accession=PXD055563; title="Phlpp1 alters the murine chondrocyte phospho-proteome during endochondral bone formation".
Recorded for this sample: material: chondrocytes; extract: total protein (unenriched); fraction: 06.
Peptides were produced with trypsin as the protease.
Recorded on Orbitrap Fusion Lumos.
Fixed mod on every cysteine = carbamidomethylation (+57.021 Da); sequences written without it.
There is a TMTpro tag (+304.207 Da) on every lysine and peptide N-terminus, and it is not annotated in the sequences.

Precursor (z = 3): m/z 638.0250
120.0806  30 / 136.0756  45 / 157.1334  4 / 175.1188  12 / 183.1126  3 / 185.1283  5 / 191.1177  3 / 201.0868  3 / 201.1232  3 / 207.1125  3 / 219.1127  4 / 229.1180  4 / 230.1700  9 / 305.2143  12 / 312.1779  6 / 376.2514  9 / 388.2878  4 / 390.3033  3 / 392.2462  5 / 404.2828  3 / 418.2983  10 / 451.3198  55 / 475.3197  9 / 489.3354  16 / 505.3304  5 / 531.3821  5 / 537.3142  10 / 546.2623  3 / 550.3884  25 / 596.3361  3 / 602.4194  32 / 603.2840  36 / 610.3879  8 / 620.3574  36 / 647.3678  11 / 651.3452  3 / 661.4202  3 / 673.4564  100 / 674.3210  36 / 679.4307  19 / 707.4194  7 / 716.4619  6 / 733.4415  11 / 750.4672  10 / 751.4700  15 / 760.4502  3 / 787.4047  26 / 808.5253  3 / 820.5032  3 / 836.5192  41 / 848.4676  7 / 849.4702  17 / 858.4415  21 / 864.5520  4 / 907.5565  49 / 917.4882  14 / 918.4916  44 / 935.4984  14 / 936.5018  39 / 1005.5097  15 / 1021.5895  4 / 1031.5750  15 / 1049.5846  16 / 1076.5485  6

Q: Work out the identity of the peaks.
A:
175.1188 → y1
546.2623 → y4
603.2840 → y5
674.3210 → y6
787.4047 → y7
858.4415 → y8
1005.5097 → y9
1076.5485 → y10
376.2514 → b1
489.3354 → b2
602.4194 → b3
673.4564 → b4
836.5192 → b5
907.5565 → b6
808.5253 → a5
157.1334 → internal LA-CO
185.1283 → internal LA
191.1177 → internal AF-CO
219.1127 → internal AF
120.0806 → immonium F
136.0756 → immonium Y
305.2143 → tag ion

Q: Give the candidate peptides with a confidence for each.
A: ALLAYAFALAGNQER (0.99)
Another precursor seems to contribute: SLDLDSIIAEVK [z=3] - y1 451.3198, b2 505.3304, y2 550.3884, b3 620.3574, y3 679.4307, b4 733.4415, y4 750.4672, b5 848.4676, b6 935.4984